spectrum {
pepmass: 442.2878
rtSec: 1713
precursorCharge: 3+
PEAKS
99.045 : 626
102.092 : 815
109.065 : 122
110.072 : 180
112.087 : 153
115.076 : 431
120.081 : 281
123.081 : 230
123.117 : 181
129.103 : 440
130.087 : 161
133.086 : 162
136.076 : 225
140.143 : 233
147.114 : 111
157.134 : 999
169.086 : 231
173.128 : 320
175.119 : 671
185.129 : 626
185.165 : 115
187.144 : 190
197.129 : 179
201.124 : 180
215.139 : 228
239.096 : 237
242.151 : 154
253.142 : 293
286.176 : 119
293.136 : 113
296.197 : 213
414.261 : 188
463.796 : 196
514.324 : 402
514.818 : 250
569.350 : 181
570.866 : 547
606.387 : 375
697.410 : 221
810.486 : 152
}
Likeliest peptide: LALTVLQALARR (firm, 99%)
Molecular formula: C59H109N19O15 | Monoisotopic mass: 1323.8351 Da | Precursor error: +4.9 ppm | Intensity explained: 40% | Bond coverage: 6 of 11 | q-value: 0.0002 | Organism: Nitrospira moscoviensis | Order not shown by the fragments: L6-R11
Peak identities:
  112.087 immonium R-NH3
  157.134 a2
  175.119 y1
  185.129 b2
  286.176 int ALT
  414.261 y7 2+
  463.796 y8 2+
  514.324 y9 2+
  569.350 y5-NH3
  570.866 y10 2+
  606.387 y11 2+
  697.410 y6-NH3

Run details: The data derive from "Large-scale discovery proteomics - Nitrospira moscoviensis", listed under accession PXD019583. The analysed material came from Nitrospira moscoviensis. Enzyme: trypsin. Acquired on Q Exactive.